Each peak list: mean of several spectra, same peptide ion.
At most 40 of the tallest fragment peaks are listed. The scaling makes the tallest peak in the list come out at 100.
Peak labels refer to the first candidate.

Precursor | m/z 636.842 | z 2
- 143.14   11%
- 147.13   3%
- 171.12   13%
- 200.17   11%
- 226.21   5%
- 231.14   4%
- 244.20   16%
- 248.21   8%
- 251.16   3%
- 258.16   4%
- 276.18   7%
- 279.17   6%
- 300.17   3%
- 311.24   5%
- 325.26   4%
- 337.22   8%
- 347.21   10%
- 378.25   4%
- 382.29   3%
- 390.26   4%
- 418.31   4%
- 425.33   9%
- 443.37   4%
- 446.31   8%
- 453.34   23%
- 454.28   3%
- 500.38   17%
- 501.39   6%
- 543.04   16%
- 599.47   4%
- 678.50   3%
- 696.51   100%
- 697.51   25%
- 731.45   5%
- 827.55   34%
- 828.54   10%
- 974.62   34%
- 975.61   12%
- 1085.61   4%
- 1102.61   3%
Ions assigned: 147.13 = y1, 244.20 = y2, 443.37 = y5, 500.38 = y6, 599.47 = y7, 300.17 = y7++, 696.51 = y8, 827.55 = y9, 974.62 = y10, 1102.61 = y11, 171.12 = b2, 446.31 = b4, 226.21 = y2-H2O, 425.33 = y5-H2O, 678.50 = y8-H2O, 1085.61 = y11-NH3, 143.14 = a2, 418.31 = a4, 501.39 = y6 13C, 697.51 = y8 13C, 828.54 = y9 13C, 975.61 = y10 13C
Best candidate: VAQFMPVGAGAPK
How sure: confident
Other possibilities: none in contention
Mods: none | Calculated monoisotopic mass: 1271.6696 Da | Taxon: Zea mays

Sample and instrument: organism=Zea mays. Note that fragmentation was by HCD. Fragment m/z values are accurate only to about 0.5.